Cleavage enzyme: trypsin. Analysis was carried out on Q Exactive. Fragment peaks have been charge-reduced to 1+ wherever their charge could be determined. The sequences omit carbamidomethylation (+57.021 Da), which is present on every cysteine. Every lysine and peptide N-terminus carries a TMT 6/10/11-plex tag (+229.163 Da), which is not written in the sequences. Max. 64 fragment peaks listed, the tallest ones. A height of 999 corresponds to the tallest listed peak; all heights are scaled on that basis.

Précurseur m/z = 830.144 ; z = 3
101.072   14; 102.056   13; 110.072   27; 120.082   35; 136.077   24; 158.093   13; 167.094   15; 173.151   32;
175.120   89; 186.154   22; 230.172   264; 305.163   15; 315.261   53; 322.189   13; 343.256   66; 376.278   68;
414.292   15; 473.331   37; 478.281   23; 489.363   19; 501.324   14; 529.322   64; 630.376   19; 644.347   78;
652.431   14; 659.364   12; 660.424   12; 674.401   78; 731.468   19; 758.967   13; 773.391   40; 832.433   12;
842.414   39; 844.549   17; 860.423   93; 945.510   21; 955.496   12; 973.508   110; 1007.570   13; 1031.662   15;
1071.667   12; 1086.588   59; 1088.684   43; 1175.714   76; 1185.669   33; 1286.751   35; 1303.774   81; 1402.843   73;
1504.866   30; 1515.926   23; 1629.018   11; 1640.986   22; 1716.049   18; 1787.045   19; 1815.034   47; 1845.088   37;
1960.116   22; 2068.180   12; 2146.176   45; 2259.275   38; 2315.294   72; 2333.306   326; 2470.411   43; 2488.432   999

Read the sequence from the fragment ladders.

The precursor is at m/z 830.144, its charge is 3+, and its neutral mass is 2487.410 Da.

The y series is read from the C-terminus and starts from water plus a proton (19.018):
y1 175.120: +156.102 = R
y2 322.189: +147.069 = F
y 478.281: +156.092 = a gap consistent with R, or G + V
y 674.401: +196.120 = a gap consistent with P + V
y 1031.662: +357.261 = K(+229.16)
y 1088.684: +57.022 = G
y 1175.714: +87.030 = S
y 1303.774: +128.060 = Q
y 1402.843: +99.069 = V
y 1515.926: +113.083 = L/I
y 1629.018: +113.092 = L/I
y 1716.049: +87.031 = S
y 1845.088: +129.039 = E
y 1960.116: +115.028 = D
y 2146.176: +186.060 = a gap consistent with W, or A + D, or E + G
Spacing between the final y ion and MH+: 342.24 = L/I with the terminal +229.16

b fragments, read from the N-terminus, starting with one proton (1.007):
b1 343.256: +342.249 = L/I with the terminal +229.16
b 529.322: +186.066 = a gap consistent with W, or A + D, or E + G
b 644.347: +115.025 = D
b 773.391: +129.044 = E
b 860.423: +87.032 = S
b 973.508: +113.085 = L/I
b 1086.588: +113.080 = L/I
b 1185.669: +99.081 = V
b 1815.034: +629.365 = residues left unassigned
b 2068.180: +253.146 = a gap consistent with P + R
The last b ion falls 402.23 short of MH+ minus water, which corresponds to residues left unassigned

From b 2068.180, y 478.281 and the neutral mass: 57.04 = G
From b 2068.180, y 322.189 and the neutral mass: 99.06 = V

These singly charged ions give only part of the sequence: L<gap 186.066>DESLLVQSGK<gap 196.120>GVFR. Any L could be I.

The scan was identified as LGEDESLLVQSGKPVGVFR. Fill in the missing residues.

186.066 = GE (calculated 186.064)
196.120 = PV (calculated 196.121)
The whole peptide comes to 2487.410 Da, against 2487.410 measured.

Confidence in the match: confident, 99%
Annotated peaks:
- y1 +R, 175.120
- y2 +F, 322.189
- y4 +GV, 478.281
- y6 +PV, 674.401
- y7 +K, 1031.662
- y8 +G, 1088.684
- y9 +S, 1175.714
- y10 +Q, 1303.774
- y11 +V, 1402.843
- y12 +L, 1515.926
- y13 +L, 1629.018
- y14 +S, 1716.049
- y15 +E, 1845.088
- y16 +D, 1960.116
- y18 +GE, 2146.176
- b1 +L, 343.256
- b3 +GE, 529.322
- b4 +D, 644.347
- b5 +E, 773.391
- b6 +S, 860.423
- b7 +L, 973.508
- b8 +L, 1086.588
- b9 +V, 1185.669
- b13, 1815.034
- b16 +PVG, 2068.180
- y1-NH3, 158.093
- y2-NH3, 305.163
- y10-NH3, 1286.751
- b6-H2O, 842.414
- b7-H2O, 955.496
- a1, 315.261
- a3, 501.324
- a6, 832.433
- a7, 945.510
- a13, 1787.045
- parent, 2488.432
- internal-QSGK, 630.376
- Imm-Q, 101.072
- Imm-E, 102.056
- Imm-F, 120.082
- tag ion, 230.172